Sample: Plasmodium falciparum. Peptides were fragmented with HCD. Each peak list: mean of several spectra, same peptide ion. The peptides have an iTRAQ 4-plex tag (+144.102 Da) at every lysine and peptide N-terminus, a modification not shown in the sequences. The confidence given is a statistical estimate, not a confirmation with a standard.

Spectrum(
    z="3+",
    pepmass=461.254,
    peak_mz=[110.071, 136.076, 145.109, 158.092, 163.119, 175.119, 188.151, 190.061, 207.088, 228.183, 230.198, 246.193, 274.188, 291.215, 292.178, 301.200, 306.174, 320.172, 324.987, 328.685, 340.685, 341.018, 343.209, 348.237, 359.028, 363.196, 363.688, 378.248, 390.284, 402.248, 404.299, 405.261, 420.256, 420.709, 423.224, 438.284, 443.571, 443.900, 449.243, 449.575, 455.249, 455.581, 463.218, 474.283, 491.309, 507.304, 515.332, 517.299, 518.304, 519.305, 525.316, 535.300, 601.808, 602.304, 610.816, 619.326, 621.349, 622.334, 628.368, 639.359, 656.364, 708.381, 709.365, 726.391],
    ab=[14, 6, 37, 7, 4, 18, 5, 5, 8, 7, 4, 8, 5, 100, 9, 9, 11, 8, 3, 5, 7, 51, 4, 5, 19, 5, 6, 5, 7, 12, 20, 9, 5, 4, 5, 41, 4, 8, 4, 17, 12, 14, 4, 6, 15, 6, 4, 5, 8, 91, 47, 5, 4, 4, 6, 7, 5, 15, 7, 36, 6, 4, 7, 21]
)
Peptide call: FLNHSNSFK
Assignment confidence: 99%
Mods: only the fixed ones
Chemical formula: C58[13C]6H96N16[15N]2O16
Explained intensity: 61%
Bonds covered: 8 of 8
Interpreted peaks:
291.215,y1
438.284,y2
525.316,y3
639.359,y4
726.391,y5
292.178,b1
405.261,b2
519.305,b3
656.364,b4
328.685,b4++
274.188,y1-NH3
507.304,y3-H2O
621.349,y4-H2O
622.334,y4-NH3
708.381,y5-H2O
709.365,y5-NH3
423.224,y6-H2O++
363.196,b5-H2O++
420.709,b6-NH3++
491.309,a3
628.368,a4
455.249,prec-H2O+++
455.581,prec-NH3+++
110.071,imm. H
145.109,intact tag